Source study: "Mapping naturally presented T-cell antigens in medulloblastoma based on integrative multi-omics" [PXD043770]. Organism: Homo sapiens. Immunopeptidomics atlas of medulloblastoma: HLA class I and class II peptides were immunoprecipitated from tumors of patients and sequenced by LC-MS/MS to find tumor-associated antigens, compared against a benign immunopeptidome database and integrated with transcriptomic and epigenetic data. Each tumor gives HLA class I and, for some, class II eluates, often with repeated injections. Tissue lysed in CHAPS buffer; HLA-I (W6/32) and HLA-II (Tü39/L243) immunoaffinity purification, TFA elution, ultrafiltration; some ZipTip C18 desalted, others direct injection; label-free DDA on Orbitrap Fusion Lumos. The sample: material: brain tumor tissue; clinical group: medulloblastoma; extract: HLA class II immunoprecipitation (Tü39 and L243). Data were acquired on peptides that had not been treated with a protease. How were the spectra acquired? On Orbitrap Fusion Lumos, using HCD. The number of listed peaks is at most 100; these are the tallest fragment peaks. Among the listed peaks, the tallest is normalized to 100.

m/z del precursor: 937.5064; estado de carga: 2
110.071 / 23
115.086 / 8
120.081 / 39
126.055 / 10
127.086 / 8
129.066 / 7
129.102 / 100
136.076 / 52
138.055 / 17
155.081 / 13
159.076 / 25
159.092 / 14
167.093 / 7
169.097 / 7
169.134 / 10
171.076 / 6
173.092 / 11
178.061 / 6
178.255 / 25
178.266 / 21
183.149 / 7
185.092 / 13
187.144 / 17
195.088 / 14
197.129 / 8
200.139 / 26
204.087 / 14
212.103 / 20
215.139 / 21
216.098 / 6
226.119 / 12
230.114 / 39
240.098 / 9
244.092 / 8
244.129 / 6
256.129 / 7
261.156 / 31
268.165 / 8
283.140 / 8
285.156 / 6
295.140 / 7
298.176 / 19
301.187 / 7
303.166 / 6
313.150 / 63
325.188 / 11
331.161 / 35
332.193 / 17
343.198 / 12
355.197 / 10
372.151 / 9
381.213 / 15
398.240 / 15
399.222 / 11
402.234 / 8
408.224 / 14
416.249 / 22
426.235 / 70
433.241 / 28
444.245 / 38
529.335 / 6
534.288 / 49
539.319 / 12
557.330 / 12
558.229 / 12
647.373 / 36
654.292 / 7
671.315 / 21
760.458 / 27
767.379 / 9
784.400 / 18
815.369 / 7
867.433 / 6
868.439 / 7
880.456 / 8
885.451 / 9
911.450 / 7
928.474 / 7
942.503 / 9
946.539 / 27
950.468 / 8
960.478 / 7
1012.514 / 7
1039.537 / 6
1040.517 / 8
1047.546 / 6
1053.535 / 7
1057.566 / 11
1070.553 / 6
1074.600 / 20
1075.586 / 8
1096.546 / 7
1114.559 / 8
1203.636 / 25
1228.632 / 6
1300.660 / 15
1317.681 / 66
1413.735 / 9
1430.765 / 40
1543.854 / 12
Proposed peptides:
#1 TGATLINEQWLLTTAKN, very high
Modifications: none | Elemental formula: C83H136N22O27 | Calculated mass: 1872.9945 Da | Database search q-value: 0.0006 | Precursor neutral mass: 1872.998 Da | Order taken from the database: T1-G2, K16-N17
What each peak is: 129.07: internal GA, 155.08: internal AT-H2O, 159.08: b2, 159.09: imm(W), 173.09: internal AT, 187.14: internal TL-CO, 197.13: internal TL-H2O, 200.14: internal AK, 212.10: b3-H2O, 215.14: internal TL, 216.10: internal NE-CO, 230.11: b3, 244.09: internal NE, 244.13: y2-NH3, 261.16: y2, 301.19: internal TAK, 303.17: a4, 313.15: b4-H2O, 331.16: b4, 332.19: y3, 343.20: internal GATL, 372.15: internal NEQ, 402.23: internal TTAK, 416.25: a5, 426.24: b5-H2O, 433.24: y4, 444.25: b5, 529.34: a6, 534.29: y5, 539.32: b6-H2O, 557.33: b6, 558.23: internal NEQW, 647.37: y6, 760.46: y7, 911.45: b9-NH3, 928.47: b9, 946.54: y8, 1057.57: y9-NH3, 1074.60: y9, 1096.55: b10-H2O, 1114.56: b10, 1203.64: y10, 1300.66: y11-NH3, 1317.68: y11, 1413.74: y12-NH3, 1430.77: y12, 1543.85: y13